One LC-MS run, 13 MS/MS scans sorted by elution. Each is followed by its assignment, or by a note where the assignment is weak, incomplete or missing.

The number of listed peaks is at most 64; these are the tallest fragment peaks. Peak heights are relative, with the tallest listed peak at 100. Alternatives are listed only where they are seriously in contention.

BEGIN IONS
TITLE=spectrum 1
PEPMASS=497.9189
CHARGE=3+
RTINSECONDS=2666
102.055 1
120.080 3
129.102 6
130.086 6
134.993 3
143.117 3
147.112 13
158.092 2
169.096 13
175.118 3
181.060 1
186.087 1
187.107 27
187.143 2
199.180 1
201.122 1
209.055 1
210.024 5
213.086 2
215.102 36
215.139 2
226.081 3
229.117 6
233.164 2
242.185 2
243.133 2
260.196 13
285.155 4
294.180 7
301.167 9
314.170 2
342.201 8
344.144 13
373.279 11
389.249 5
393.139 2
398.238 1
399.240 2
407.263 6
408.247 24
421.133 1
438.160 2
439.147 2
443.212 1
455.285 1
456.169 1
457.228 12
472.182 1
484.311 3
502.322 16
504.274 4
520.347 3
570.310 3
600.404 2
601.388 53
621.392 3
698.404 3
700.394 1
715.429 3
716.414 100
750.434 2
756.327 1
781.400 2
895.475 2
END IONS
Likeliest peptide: NAVIM(diox)GSSVPDTLR
Reliability: 40%
Lower-ranked matches: something else - 60%
Matched peaks: 158.092 -> a2, 175.118 -> y1, 186.087 -> b2, 285.155 -> b3, 301.167 -> y5²⁺, 389.249 -> y3, 398.238 -> b4, 504.274 -> y4, 700.394 -> y6

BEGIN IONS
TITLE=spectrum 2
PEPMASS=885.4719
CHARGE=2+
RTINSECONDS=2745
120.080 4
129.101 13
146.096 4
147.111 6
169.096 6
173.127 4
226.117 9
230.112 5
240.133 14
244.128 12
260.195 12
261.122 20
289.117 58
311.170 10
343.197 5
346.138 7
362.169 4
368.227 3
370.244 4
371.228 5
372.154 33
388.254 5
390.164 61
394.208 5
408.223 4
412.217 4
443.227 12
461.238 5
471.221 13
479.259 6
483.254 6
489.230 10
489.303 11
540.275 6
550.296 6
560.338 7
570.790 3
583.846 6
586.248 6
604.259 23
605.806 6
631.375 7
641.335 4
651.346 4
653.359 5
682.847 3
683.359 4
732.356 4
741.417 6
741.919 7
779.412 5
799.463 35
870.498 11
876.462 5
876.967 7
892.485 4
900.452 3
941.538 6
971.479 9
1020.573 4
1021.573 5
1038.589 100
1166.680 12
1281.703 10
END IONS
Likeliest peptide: (+26)-FDTVDKPAAPAAATQLK
Reliability: 85%
Lower-ranked matches: something else - 15%
Explained intensity: 89%
Matched peaks: 120.080 -> imm(F), 129.101 -> y1-H2O, 146.096 -> a1, 147.111 -> y1, 169.096 -> internal PA, 230.112 -> internal TQ, 240.133 -> internal PAA, 244.128 -> internal DK, 260.195 -> y2, 261.122 -> a2, 289.117 -> b2, 311.170 -> internal AAPA, 343.197 -> internal VDK, 362.169 -> a3, 368.227 -> internal KPAA, 370.244 -> y3-H2O, 371.228 -> y3-NH3, 372.154 -> b3-H2O, 388.254 -> y3, 390.164 -> b3, 408.223 -> internal PAAPA, 412.217 -> internal DKPA, 461.238 -> a4, 471.221 -> b4-H2O, 479.259 -> internal PAAPAA, 489.230 -> b4, 489.303 -> y4, 540.275 -> internal PAAATQ, 560.338 -> y5, 583.846 -> y12²⁺, 586.248 -> b5-H2O, 604.259 -> b5, 605.806 -> b12²⁺, 631.375 -> y6, 682.847 -> b14-H2O²⁺, 732.356 -> b6, 741.417 -> y15²⁺, 741.919 -> y15²⁺ isotope, 799.463 -> y8, 870.498 -> y9, 876.462 -> parent-H2O²⁺, 876.967 -> parent-NH3²⁺, 941.538 -> y10, 971.479 -> b9, 1020.573 -> y11-H2O, 1021.573 -> y11-NH3, 1038.589 -> y11, 1166.680 -> y12, 1281.703 -> y13

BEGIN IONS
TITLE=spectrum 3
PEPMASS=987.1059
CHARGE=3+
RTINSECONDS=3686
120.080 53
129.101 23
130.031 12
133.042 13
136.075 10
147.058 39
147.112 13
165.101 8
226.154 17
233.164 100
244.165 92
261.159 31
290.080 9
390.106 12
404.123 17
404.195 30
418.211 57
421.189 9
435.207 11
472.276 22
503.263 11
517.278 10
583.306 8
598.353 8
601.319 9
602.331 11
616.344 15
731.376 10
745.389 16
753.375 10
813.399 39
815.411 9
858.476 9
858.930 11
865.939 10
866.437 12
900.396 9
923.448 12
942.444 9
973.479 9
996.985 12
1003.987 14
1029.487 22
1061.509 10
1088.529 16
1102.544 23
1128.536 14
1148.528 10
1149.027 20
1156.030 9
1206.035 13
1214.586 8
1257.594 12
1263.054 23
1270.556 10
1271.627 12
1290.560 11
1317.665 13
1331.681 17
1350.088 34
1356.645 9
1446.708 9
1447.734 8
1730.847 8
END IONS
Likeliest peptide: no peptide assigned

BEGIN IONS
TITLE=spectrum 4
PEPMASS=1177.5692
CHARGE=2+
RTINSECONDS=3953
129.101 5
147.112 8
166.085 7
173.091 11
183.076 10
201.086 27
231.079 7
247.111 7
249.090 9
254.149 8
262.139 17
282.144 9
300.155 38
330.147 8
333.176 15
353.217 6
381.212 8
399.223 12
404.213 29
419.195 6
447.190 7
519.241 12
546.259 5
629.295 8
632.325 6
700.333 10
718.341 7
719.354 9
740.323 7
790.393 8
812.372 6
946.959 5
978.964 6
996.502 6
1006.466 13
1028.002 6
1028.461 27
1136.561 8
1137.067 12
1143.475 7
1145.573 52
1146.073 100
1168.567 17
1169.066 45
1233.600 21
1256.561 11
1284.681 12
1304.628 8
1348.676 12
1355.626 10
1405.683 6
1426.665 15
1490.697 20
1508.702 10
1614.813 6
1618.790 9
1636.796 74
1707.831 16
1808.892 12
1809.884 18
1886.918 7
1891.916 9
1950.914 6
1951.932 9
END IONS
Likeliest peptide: EAVVM(ox)TAPIAVLDSEASLDAADK plus a sodium ion in place of a proton (+21.982 Da), site not determined
Reliability: 90%
Matched peaks: 129.101 -> y1-H2O, 147.112 -> y1, 173.091 -> a2, 183.076 -> b2-H2O, 201.086 -> b2, 231.079 -> internal M(ox)T-H2O, 247.111 -> internal VM(ox), 249.090 -> internal M(ox)T, 262.139 -> y2, 282.144 -> b3-H2O, 300.155 -> b3, 333.176 -> y3, 353.217 -> internal APIA, 381.212 -> b4-H2O, 399.223 -> b4, 404.213 -> y4, 419.195 -> internal VM(ox)TA, 519.241 -> y5, 546.259 -> b5, 629.295 -> b6-H2O, 632.325 -> y6, 700.333 -> b7-H2O, 718.341 -> b7, 719.354 -> y7, 790.393 -> y8, 1006.466 -> y10, 1028.002 -> y20²⁺, 1143.475 -> y11, 1145.573 -> parent-CH4SO²⁺, 1146.073 -> parent-CH4SO²⁺ isotope, 1168.567 -> parent-H2O²⁺, 1169.066 -> parent-NH3²⁺, 1256.561 -> y12, 1284.681 -> b13-CH4SO, 1348.676 -> b13, 1355.626 -> y13, 1426.665 -> y14, 1618.790 -> y16-H2O, 1636.796 -> y16, 1707.831 -> y17, 1808.892 -> y18, 1809.884 -> y18 isotope, 1891.916 -> y19-CH4SO, 1950.914 -> b19, 1951.932 -> b19 isotope

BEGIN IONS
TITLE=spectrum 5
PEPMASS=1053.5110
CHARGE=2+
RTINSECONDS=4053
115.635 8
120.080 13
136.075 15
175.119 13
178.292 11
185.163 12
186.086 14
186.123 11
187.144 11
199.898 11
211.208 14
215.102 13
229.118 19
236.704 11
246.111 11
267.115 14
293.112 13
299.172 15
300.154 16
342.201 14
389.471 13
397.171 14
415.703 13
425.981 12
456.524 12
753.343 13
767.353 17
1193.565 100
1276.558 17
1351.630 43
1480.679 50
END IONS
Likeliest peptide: no reliable match

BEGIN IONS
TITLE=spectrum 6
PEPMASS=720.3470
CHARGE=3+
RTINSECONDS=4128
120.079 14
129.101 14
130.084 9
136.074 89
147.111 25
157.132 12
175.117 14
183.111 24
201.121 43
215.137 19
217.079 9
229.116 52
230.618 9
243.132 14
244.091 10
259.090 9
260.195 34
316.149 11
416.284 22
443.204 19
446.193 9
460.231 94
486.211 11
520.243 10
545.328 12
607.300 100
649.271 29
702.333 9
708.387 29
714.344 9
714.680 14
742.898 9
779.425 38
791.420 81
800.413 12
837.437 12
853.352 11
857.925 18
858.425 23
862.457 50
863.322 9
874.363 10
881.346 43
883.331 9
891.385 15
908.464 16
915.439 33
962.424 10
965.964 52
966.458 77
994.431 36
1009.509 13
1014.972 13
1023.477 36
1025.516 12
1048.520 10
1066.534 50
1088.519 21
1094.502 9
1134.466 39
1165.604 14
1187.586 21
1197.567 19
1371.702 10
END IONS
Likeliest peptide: no confident match

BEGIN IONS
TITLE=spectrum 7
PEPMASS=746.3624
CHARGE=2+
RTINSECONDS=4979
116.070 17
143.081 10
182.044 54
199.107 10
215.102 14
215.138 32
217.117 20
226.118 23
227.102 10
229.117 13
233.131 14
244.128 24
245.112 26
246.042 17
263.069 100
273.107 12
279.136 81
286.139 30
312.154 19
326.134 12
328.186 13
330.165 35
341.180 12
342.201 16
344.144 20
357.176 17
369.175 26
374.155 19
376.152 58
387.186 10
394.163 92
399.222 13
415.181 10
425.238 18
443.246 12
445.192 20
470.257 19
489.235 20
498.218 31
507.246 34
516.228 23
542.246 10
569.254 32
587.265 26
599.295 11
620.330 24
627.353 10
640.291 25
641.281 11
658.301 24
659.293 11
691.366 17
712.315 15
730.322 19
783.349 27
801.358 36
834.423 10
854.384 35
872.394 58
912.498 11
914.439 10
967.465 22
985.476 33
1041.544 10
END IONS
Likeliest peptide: AATE(me)EAAE(me)ALIDM(ox)L
Reliability: 90%
Explained intensity: 82%
Matched peaks: 143.081 -> b2, 215.102 -> internal AE(me), 215.138 -> y2-CH4SO, 217.117 -> internal TE(me)-CO, 226.118 -> b3-H2O, 227.102 -> internal TE(me)-H2O, 229.117 -> internal ID, 244.128 -> b3, 245.112 -> internal TE(me), 263.069 -> internal DM(ox), 273.107 -> internal E(me)E, 279.136 -> y2, 286.139 -> internal AAE(me), 326.134 -> internal E(me)EA-H2O, 328.186 -> internal E(me)AL, 330.165 -> y3-CH4SO, 342.201 -> internal LID, 344.144 -> internal E(me)EA, 357.176 -> internal AAE(me)A, 369.175 -> b4-H2O, 374.155 -> internal TE(me)E, 376.152 -> y3-H2O, 387.186 -> b4, 394.163 -> y3, 399.222 -> internal AE(me)AL, 415.181 -> internal E(me)EAA, 443.246 -> y4-CH4SO, 445.192 -> internal ATE(me)E, 489.235 -> y4-H2O, 498.218 -> b5-H2O, 507.246 -> y4, 516.228 -> b5, 569.254 -> b6-H2O, 587.265 -> b6, 620.330 -> y5, 640.291 -> b7-H2O, 658.301 -> b7, 691.366 -> y6, 783.349 -> b8-H2O, 801.358 -> b8, 834.423 -> y7, 854.384 -> b9-H2O, 872.394 -> b9, 912.498 -> y9-CH4SO, 967.465 -> b10-H2O, 985.476 -> b10, 1041.544 -> y10-CH4SO

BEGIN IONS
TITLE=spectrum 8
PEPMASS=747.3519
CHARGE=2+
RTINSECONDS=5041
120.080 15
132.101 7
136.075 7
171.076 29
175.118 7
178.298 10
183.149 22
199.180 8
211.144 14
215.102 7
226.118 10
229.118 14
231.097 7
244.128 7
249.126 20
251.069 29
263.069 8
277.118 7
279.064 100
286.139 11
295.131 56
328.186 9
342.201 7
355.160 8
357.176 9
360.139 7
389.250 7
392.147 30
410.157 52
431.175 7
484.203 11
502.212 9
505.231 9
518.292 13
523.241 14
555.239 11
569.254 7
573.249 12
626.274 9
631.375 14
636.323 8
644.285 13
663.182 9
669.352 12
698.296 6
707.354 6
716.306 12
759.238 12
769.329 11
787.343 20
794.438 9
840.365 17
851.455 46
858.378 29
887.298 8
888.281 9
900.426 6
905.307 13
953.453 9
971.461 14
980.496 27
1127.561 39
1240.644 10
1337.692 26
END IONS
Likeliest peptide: AATEEAAEALIEM(diox)L
Reliability: 40%
Lower-ranked matches: something else - 60%
Matched peaks: 132.101 -> y1, 226.118 -> b3-H2O, 244.128 -> b3, 277.118 -> y2-H2O, 295.131 -> y2, 355.160 -> b4-H2O, 484.203 -> b5-H2O, 502.212 -> b5, 555.239 -> b6-H2O, 573.249 -> b6, 626.274 -> b7-H2O, 644.285 -> b7

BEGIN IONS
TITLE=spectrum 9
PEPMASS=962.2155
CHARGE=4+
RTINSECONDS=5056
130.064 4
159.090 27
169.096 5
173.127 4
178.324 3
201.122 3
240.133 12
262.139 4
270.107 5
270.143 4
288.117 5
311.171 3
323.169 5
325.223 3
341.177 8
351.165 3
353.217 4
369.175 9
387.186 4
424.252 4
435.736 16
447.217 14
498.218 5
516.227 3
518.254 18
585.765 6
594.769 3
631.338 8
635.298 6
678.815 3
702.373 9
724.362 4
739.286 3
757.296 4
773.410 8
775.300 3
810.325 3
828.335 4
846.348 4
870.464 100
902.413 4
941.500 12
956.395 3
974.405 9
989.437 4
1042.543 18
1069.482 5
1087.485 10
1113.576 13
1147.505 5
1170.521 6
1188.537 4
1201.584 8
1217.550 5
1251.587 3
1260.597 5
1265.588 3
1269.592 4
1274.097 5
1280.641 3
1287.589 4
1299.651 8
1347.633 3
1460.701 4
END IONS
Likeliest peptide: EGTVEDGSAQITVSASAE(me)SDEIKDLWATAPAAIAGQDK
Reliability: 30%
Lower-ranked matches: EGTVEDGSAQITVSASAESDE(me)IKDLWATAPAAIAGQDK - 30%; EGTVEDGSAQITVSASAESD(me)EIKDLWATAPAAIAGQDK - 10%; EGTVEDGSAQITVSASAESDEIKD(me)LWATAPAAIAGQDK - 10%; something else - 20%
The doubt is over which residue is modified.
Matched peaks (best match): 159.090 -> imm(W), 169.096 -> internal AP, 173.127 -> internal TV-CO, 201.122 -> internal TV, 240.133 -> internal APA, 262.139 -> y2, 270.107 -> b3-H2O, 270.143 -> internal TAP, 288.117 -> b3, 311.171 -> internal APAA, 353.217 -> internal PAAI, 369.175 -> b4-H2O, 387.186 -> b4, 424.252 -> internal PAAIA, 435.736 -> y9²⁺, 447.217 -> y4, 498.218 -> b5-H2O, 516.227 -> b5, 518.254 -> y5, 631.338 -> y6, 702.373 -> y7, 757.296 -> b8-H2O, 773.410 -> y8, 775.300 -> b8, 828.335 -> b9-H2O, 846.348 -> b9, 870.464 -> y9, 941.500 -> y10, 956.395 -> b10-H2O, 974.405 -> b10, 1042.543 -> y11, 1069.482 -> b11-H2O, 1087.485 -> b11, 1113.576 -> y12, 1170.521 -> b12-H2O, 1188.537 -> b12, 1217.550 -> b24²⁺, 1265.588 -> b25-NH3²⁺, 1269.592 -> b13-H2O, 1274.097 -> b25²⁺, 1287.589 -> b13, 1299.651 -> y13

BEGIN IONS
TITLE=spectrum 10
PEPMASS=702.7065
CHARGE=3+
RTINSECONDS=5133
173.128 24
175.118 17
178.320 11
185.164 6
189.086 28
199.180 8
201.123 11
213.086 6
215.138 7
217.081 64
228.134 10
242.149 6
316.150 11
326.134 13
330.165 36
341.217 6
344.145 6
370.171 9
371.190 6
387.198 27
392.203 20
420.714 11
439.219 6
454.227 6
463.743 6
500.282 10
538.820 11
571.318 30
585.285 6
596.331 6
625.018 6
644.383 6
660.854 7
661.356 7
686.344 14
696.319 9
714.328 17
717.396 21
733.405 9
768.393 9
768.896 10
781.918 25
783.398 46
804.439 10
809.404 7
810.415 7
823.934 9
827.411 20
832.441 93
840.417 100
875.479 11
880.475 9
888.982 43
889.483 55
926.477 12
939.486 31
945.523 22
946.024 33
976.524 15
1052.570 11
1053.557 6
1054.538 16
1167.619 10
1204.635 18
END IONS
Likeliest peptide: E(me)AELQEIVQLVGPDALPDR
Reliability: 45%
Lower-ranked matches: EAE(me)LQEIVQLVGPDALPDR - 45%
The doubt is over which residue is modified.
Matched peaks (best match): 175.118 -> y1, 316.150 -> a3, 326.134 -> b3-H2O, 341.217 -> internal IVQ, 344.145 -> b3, 370.171 -> y3-NH3, 371.190 -> internal ELQ, 387.198 -> y3, 392.203 -> y7²⁺, 420.714 -> y8²⁺, 439.219 -> b4-H2O, 500.282 -> y4, 571.318 -> y5, 585.285 -> b5, 686.344 -> y6, 696.319 -> b6-H2O, 714.328 -> b6, 783.398 -> y7, 809.404 -> b7-H2O, 827.411 -> b7, 840.417 -> y8, 926.477 -> b8, 939.486 -> y9, 1052.570 -> y10, 1053.557 -> parent²⁺, 1054.538 -> b9, 1167.619 -> b10

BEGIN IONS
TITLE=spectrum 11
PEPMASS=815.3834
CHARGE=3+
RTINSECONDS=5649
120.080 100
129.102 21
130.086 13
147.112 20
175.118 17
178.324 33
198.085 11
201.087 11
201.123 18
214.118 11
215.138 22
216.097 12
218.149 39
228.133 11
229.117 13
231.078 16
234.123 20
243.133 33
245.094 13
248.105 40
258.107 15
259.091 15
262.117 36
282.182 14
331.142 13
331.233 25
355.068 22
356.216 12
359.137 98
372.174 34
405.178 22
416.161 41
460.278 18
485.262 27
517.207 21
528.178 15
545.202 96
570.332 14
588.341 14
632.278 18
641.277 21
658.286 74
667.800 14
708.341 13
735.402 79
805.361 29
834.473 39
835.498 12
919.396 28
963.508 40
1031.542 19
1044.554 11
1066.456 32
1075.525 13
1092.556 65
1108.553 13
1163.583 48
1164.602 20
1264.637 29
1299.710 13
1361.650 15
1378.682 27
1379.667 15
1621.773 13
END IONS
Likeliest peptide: (+26)-M(ox)GQGELFNFNTAEEVFQEIAK
Reliability: 90%
Explained intensity: 76%
Matched peaks: 120.080 -> imm(F), 129.102 -> y1-H2O, 130.086 -> y1-NH3, 147.112 -> y1, 201.087 -> internal AE, 201.123 -> y2-NH3, 215.138 -> internal EL-CO, 216.097 -> internal NT, 218.149 -> y2, 229.117 -> internal EV, 231.078 -> b2, 234.123 -> internal FN-CO, 243.133 -> internal EL, 258.107 -> internal QE, 259.091 -> internal EE, 262.117 -> internal FN, 331.142 -> a3, 331.233 -> y3, 359.137 -> b3, 405.178 -> internal FQE, 416.161 -> b4, 460.278 -> y4, 517.207 -> a5, 528.178 -> b5-NH3, 545.202 -> b5, 570.332 -> y5-H2O, 588.341 -> y5, 658.286 -> b6, 735.402 -> y6, 805.361 -> b7, 834.473 -> y7, 919.396 -> b8, 963.508 -> y8, 1066.456 -> b9, 1075.525 -> y9-NH3, 1092.556 -> y9, 1163.583 -> y10, 1264.637 -> y11, 1361.650 -> y12-NH3, 1378.682 -> y12, 1621.773 -> y14-H2O

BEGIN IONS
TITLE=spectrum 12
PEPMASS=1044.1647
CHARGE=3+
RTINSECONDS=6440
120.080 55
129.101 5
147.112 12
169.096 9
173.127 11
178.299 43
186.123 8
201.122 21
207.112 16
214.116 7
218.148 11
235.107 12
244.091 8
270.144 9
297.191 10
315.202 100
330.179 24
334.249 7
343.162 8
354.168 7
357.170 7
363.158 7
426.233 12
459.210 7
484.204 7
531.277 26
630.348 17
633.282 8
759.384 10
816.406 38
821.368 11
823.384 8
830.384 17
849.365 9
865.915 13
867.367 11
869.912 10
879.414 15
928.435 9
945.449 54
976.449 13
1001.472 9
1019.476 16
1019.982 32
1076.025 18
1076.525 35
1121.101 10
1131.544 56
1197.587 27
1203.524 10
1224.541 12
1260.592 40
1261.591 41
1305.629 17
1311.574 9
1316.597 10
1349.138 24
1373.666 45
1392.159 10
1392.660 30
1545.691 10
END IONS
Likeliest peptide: LSFSSSEEIISNVENVLESVEGEVSEPAK + a sodium ion in place of a proton (+21.982 Da) (site open)
Reliability: 90%
Matched peaks: 120.080 -> imm(F), 129.101 -> y1-H2O, 147.112 -> y1, 169.096 -> internal PA, 173.127 -> a2, 201.122 -> b2, 207.112 -> internal SF-CO, 214.116 -> y4-NH3²⁺, 218.148 -> y2, 235.107 -> internal SF, 297.191 -> y3-H2O, 315.202 -> y3, 330.179 -> b3-H2O, 426.233 -> y4-H2O, 459.210 -> internal SEEI, 531.277 -> y5, 630.348 -> y6, 759.384 -> y7, 816.406 -> y8, 849.365 -> b8-H2O, 867.367 -> b8, 928.435 -> y26³⁺, 945.449 -> y9, 1019.476 -> y19²⁺, 1019.982 -> y19²⁺ isotope, 1076.025 -> y20²⁺, 1076.525 -> y20²⁺ isotope, 1131.544 -> y11, 1260.592 -> y12, 1261.591 -> y23²⁺, 1373.666 -> y13, 1392.159 -> y26²⁺, 1392.660 -> y26²⁺ isotope

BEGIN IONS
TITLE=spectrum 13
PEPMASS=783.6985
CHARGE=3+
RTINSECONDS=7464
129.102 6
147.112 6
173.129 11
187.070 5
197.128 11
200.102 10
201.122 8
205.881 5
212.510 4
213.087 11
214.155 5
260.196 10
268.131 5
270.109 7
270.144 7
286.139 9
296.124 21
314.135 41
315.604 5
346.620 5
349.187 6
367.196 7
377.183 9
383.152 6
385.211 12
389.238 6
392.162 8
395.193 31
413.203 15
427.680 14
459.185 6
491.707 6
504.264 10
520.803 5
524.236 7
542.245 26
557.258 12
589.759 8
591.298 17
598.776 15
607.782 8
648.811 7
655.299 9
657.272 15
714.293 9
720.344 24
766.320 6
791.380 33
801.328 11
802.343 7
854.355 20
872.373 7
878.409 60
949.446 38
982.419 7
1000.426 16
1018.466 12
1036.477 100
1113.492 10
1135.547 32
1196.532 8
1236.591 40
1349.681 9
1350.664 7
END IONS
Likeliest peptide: (+26)-EGTVEDGSAQITVSASAESDEIK
Reliability: 85%
Lower-ranked matches: something else - 15%
Explained intensity: 78%
Matched peaks: 129.102 -> y1-H2O, 147.112 -> y1, 173.129 -> internal TV-CO, 200.102 -> internal AQ, 201.122 -> internal TV, 213.087 -> b2, 260.196 -> y2, 286.139 -> a3, 296.124 -> b3-H2O, 314.135 -> b3, 385.211 -> a4, 389.238 -> y3, 395.193 -> b4-H2O, 413.203 -> b4, 504.264 -> y4, 524.236 -> b5-H2O, 542.245 -> b5, 591.298 -> y5, 657.272 -> b6, 714.293 -> b7, 720.344 -> y6, 791.380 -> y7, 801.328 -> b8, 854.355 -> b9-H2O, 872.373 -> b9, 878.409 -> y8, 949.446 -> y9, 982.419 -> b10-H2O, 1000.426 -> b10, 1018.466 -> y10-H2O, 1036.477 -> y10, 1113.492 -> b11, 1135.547 -> y11, 1196.532 -> b12-H2O, 1236.591 -> y12, 1349.681 -> y13

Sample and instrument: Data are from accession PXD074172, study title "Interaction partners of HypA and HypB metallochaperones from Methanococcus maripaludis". Derived from Methanococcus maripaludis. The sample: material: Strep-Tactin affinity-purified protein complexes. Digestion enzyme: trypsin. Mass spectrometer: Orbitrap Fusion Lumos.